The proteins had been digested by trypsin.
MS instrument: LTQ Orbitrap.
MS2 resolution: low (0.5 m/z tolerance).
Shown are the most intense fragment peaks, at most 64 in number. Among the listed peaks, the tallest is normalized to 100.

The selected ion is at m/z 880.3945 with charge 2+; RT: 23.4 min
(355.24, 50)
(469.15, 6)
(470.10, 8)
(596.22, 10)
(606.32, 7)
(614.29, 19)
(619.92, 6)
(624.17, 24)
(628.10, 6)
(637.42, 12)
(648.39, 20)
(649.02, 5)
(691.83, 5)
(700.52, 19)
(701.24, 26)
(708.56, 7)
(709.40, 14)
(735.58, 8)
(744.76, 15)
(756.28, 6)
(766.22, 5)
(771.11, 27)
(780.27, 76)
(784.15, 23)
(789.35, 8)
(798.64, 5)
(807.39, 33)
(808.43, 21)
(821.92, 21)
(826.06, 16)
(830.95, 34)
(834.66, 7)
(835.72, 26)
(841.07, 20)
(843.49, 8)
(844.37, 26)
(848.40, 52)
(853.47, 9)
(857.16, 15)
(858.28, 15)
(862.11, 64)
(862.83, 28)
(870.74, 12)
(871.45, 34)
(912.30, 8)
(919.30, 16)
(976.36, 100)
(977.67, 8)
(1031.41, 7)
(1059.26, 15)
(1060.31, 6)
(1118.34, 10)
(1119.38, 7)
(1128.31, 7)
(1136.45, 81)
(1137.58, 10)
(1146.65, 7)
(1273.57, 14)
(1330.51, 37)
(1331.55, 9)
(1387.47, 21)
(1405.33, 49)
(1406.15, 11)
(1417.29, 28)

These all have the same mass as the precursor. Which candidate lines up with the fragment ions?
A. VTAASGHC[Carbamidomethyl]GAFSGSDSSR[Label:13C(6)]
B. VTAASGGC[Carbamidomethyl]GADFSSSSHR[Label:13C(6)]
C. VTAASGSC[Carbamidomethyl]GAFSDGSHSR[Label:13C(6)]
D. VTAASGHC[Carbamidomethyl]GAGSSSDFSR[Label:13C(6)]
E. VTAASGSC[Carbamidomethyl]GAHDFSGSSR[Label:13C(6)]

A, that is, VTAASGHC[Carbamidomethyl]GAFSGSDSSR[Label:13C(6)].

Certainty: 99%
Peaks accounted for: {"976.36": "y10", "1136.45": "y11", "780.27": "y16++", "848.40": "y8", "355.24": "y3", "1405.33": "b15", "1330.51": "y13", "830.95": "y17++", "871.45": "precursor-H2O++", "1417.29": "y14", "701.24": "y7", "624.17": "b7", "784.15": "b8", "1387.47": "b15-H2O", "821.92": "y17-H2O++", "841.07": "b9", "614.29": "y6", "919.30": "y9", "744.76": "y15++", "1059.26": "b11", "1273.57": "y12", "709.40": "y14++", "637.42": "y12++", "1406.15": "b15 isotope", "1118.34": "y11-H2O or a12", "596.22": "a7 or y6-H2O", "1137.58": "y11 isotope", "1331.55": "y13 isotope", "912.30": "b10", "470.10": "y4", "1031.41": "a11", "1128.31": "b12-H2O", "1146.65": "b12", "606.32": "b7-H2O", "1060.31": "b11 isotope", "756.28": "a8", "469.15": "b6-H2O", "766.22": "b8-H2O"}